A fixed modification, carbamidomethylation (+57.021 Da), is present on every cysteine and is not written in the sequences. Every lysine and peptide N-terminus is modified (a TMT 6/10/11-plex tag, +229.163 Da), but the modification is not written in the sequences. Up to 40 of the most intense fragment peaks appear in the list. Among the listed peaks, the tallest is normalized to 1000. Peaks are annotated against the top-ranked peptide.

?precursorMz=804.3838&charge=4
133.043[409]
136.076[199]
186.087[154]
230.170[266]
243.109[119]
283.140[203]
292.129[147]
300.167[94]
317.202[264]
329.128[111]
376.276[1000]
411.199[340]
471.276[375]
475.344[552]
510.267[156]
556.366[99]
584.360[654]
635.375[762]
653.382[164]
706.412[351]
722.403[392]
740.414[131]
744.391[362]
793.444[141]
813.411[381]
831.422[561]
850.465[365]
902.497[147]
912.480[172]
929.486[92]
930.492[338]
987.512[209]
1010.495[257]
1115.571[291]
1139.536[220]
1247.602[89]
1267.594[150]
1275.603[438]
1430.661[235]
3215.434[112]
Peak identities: y1 = 376.276, y3 = 635.375, b4 = 584.360, b6 = 831.422, y2 = 475.344, b10 = 1275.603, immonium C(cam) = 133.043, b6-H2O = 813.411, b3 = 471.276, y6 = 850.465, b5 = 744.391, y4 = 706.412, internal PANQ = 411.199, b7 = 930.492, b9 = 1115.571, intact tag = 230.170, b1 = 317.202, y7 = 1010.495, y10 = 1430.661, y8 = 1139.536, b8 = 987.512, internal PAN = 283.140, immonium Y = 136.076, b7-H2O = 912.480, internal PANQV = 510.267, internal GQ = 186.087, y9 = 1267.594, a7 = 902.497, internal YQ = 292.129, y5 = 793.444, internal NQ = 243.109, internal CPA = 329.128, a4 = 556.366, a10 = 1247.602
Best match: SPGLCSVGQCPANQVYQECGSACVK
Reliability: secure, 99%
Monoisotopic mass: 3213.5081 Da | Intensity explained: 91% | Bonds covered: 19 of 24 | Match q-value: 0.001 | From protein: Mucin-6 (MUC6, Q6W4X9) | Protein's organism: Homo sapiens

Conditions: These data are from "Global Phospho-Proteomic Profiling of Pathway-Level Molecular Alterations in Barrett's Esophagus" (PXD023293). Source organism: Homo sapiens. Conditions of this sample: material: esophageal biopsy; multiplexed: Barrett's esophagus, paired adjacent normal and non-Barrett's control biopsies. Peptides were produced with trypsin as the protease. Note that the instrument was Q Exactive HF-X. Fragments with a clear isotope pattern were recalculated as singly charged ions.